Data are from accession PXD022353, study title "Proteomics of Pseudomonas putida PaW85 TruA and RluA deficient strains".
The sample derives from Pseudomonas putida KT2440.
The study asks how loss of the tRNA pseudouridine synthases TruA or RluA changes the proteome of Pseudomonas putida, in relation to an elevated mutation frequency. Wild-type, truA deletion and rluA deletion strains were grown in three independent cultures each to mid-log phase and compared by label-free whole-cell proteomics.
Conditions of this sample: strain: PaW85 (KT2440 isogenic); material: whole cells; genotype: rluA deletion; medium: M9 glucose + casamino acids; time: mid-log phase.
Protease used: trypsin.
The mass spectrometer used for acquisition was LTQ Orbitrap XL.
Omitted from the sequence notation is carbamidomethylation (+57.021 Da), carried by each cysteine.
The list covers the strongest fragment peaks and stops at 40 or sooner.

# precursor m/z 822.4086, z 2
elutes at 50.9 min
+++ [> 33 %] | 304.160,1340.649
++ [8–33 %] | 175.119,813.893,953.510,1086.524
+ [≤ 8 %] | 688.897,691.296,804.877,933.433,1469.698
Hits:
* ANGNRVVLEGNTDER (90%)
Explained intensity: 92%; Bonds covered: 4 of 14; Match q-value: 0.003; Order taken from the database: A1-V7, L8-E9, G10-D13
Peak annotations: 304.160 (y2+); 1340.649 (b13+); 813.893 (prec-NH3++); 175.119 (y1+); 953.510 (b9+); 1469.698 (b14+); 691.296 (y6+); 933.433 (y8+)